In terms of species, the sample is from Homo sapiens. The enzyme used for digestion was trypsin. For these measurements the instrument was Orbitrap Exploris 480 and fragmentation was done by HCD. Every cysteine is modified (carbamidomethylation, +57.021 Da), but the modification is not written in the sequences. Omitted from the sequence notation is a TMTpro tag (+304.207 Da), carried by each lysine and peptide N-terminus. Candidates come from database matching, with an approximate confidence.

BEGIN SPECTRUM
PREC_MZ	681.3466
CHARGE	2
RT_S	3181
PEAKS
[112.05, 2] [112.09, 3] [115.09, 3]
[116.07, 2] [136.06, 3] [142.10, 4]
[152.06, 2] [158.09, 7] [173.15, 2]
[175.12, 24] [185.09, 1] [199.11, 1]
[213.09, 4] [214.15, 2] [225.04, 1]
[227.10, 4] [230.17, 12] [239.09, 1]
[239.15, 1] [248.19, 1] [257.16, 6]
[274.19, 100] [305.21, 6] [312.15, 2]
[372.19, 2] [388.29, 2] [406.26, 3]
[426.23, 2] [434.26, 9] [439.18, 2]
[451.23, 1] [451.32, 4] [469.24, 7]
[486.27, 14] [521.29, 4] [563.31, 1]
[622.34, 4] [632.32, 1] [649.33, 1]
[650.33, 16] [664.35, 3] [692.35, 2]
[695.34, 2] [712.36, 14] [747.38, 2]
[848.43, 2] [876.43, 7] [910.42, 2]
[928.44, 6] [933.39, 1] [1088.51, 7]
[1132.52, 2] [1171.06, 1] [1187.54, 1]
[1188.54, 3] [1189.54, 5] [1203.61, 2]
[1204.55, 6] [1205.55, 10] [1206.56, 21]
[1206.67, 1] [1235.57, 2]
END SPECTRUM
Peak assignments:
112.09 R-17 immonium
158.09 y1-17
175.12 y1
185.09 int(PD-28)
199.11 int(EP-28)
213.09 int(PD)
227.10 int(EP)
257.16 y2-17
274.19 y2
305.21 whole tag
312.15 int(PDV)
372.19 y3-17
406.26 a1
434.26 b1
439.18 int(PEPD)
469.24 y4-17
486.27 y4
521.29 b2
622.34 a3
632.32 b3-18
650.33 b3
695.34 y6-17
712.36 y6
747.38 b4
848.43 a5
876.43 b5
910.42 y8-18
928.44 y8
1088.51 b7
Sequences that fit:
- ESEPEPDVR | high, 99%
Modifications: only the fixed ones
Molecular formula: C51[13C]7H93N13[15N]2O22
Backbone bonds with an ion: 7 of 8
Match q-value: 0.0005
Protein: A-kinase anchor protein 10, mitochondrial (AKAP10, O43572)
Residues: 600-608
Organism: Homo sapiens
Measured neutral mass: 1360.679 Da
Order taken from the database: P6-D7